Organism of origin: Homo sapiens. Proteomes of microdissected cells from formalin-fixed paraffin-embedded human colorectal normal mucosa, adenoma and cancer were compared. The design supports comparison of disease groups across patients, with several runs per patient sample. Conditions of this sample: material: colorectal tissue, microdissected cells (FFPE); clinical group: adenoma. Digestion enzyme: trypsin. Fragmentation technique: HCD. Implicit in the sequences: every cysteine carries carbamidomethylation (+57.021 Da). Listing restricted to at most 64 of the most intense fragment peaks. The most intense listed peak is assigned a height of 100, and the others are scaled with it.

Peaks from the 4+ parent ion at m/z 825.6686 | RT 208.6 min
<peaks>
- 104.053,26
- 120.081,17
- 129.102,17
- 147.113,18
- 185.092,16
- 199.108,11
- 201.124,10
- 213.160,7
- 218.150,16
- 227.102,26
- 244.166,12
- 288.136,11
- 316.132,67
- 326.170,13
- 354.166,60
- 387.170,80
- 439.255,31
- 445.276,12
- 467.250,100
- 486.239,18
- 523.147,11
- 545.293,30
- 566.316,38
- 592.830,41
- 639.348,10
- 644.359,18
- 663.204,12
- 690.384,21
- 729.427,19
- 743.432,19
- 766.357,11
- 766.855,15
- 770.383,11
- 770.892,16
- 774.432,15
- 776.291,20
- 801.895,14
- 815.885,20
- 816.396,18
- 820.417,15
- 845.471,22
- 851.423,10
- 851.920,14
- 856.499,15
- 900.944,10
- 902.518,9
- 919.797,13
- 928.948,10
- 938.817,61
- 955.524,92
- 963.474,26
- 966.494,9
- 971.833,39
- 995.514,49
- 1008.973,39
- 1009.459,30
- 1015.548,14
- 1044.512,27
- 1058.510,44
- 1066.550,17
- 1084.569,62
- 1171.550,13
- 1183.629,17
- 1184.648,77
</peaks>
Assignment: (+42.01)-AAMAVGGAGGSRVSSGRDLNCVPEIADTLGAVAK (90%)
PTMs: acetylation on the N-terminus; Molecular formula: C136H231N43O48S2; Calculated monoisotopic mass: 3298.6398 Da; Cleavages seen: 14 of 33; Protein match: Protein arginine N-methyltransferase 5 (PRMT5, O14744); Taxon: Homo sapiens; Neutral mass: 3298.645 Da; Residues the ladder does not order: A1-A2, G7-N20, P23-E24, D27-L29, G30-V32
Fragment ions:
* 147.11 = y1
* 218.15 = y2
* 445.28 = y5
* 774.43 = y8
* 845.47 = y9
* 1184.65 = y12
* 592.83 = y12^2+
* 919.80 = y28^3+
* 938.82 = y29^3+
* 971.83 = y30^3+
* 995.51 = y31^3+
* 185.09 = b2
* 316.13 = b3
* 387.17 = b4
* 486.24 = b5
* 928.95 = b20^2+
* 1008.97 = b21^2+
* 1058.51 = b22^2+
* 1171.55 = b24^2+
* 129.10 = y1-H2O
* 201.12 = y2-NH3
* 770.89 = y15-NH3^2+
* 288.14 = a3
* 199.11 = int. PE-CO
* 227.10 = int. PE
* 326.17 = int. VPE
* 439.26 = int. VPEI
* 104.05 = immonium M